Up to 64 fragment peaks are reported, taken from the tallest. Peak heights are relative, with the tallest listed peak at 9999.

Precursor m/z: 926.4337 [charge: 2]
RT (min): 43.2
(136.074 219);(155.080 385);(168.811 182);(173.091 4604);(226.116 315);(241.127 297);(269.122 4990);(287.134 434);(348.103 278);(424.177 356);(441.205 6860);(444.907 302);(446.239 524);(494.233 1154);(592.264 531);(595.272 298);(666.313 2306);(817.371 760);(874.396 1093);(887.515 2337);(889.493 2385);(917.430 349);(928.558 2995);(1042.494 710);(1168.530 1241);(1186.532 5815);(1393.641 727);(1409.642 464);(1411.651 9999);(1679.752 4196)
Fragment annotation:
m/z 173.091: y2
m/z 287.134: y3
m/z 441.205: y5
m/z 666.313: y8
m/z 155.080: b2
m/z 226.116: b3
m/z 592.264: b7
m/z 817.371: b10
m/z 874.396: b11
m/z 1042.494: b13
m/z 1186.532: b15
m/z 1411.651: b18
m/z 1679.752: b21
m/z 269.122: y3-H2O
m/z 424.177: y5-NH3
m/z 1168.530: b15-H2O
m/z 1393.641: b18-H2O
m/z 917.430: prec-H2O++
m/z 494.233: internal PGAPGN
Call: PGAPGPDGPAGPAGSPGAPGNPG (probable, 90%)
Mods: none
Monoisotopic mass: 1850.8547 Da
Precursor mass error: -1.0 ppm
Share of listed intensity explained: 82%
Bonds covered: 10 of 22
Neutral mass: 1850.853 Da
Stretches of unproven order: P1-G2, P4-D7, G8-A10, P12-A13, G14-S15, P16-A18, P19-G20, P22-G23

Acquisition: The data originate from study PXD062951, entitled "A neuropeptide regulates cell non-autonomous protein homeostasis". Material from Caenorhabditis elegans was analysed. Conditions of this sample: material: whole worms (adult hermaphrodites); time: day 2 of adulthood; medium: liquid culture with E. coli OP50; extract: methanol/water/acetic acid peptide extract, delipidated, size-excluded, C18 desalted. Digestion enzyme: none used. Recorded on Q Exactive.